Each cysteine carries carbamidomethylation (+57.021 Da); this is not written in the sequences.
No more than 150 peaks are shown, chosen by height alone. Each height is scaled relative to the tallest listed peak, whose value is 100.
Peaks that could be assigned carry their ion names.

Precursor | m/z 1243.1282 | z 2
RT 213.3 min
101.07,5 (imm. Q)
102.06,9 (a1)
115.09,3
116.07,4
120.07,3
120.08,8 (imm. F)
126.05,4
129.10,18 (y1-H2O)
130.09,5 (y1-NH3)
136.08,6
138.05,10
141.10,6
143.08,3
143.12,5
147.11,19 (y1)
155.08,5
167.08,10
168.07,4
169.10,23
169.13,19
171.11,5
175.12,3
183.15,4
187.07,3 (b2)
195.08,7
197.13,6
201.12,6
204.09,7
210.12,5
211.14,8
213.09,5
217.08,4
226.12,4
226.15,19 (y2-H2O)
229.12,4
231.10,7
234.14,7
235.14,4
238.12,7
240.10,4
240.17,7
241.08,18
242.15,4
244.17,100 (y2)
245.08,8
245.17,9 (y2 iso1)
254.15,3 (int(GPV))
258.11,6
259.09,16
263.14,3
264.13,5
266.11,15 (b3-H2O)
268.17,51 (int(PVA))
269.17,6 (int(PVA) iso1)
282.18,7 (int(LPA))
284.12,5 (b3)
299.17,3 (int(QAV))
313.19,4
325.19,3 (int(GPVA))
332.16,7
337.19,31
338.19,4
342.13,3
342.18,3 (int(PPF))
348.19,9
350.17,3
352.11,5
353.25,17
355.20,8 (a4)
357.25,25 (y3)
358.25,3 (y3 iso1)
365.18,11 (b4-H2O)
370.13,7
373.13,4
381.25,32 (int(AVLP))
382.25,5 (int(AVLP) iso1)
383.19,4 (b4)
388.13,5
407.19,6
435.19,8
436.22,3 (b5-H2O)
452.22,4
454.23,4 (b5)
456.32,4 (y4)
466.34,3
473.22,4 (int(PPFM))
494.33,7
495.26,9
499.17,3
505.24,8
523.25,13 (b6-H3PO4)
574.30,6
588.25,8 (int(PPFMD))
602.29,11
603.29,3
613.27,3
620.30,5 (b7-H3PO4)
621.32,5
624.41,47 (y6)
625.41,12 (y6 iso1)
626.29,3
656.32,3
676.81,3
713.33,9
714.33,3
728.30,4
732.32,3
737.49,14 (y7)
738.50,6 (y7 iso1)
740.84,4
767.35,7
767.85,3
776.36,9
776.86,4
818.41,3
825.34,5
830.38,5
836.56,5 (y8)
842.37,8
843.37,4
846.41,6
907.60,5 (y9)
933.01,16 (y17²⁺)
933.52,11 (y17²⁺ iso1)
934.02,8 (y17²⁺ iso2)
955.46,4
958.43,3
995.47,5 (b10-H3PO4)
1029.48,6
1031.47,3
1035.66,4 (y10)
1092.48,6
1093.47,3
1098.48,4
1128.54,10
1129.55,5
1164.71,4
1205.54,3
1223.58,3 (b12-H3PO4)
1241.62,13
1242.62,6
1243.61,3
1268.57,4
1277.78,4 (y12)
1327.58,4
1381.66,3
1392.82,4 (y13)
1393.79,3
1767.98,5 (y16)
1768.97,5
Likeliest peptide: EGPVAS[+79.9663]PPFMDLEQAVLPAVIPK (99%)
PTMs: phosphorylation on S6 | Molecular formula: C111H178N25O35PS | Bond coverage: 17 of 22 | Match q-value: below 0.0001 | Organism: Homo sapiens

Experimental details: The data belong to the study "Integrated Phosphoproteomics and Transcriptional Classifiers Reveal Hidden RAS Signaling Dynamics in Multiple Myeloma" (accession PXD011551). Source species: Homo sapiens. Cells lysed in guanidine HCl, trypsin digested, desalted on C18, phosphopeptides enriched by Fe3+-IMAC; nanoLC 3.5 h gradient on C18, Q Exactive Plus, data-dependent HCD, label-free. Proteins were cut into peptides with trypsin. These are HCD spectra acquired on Q Exactive Plus.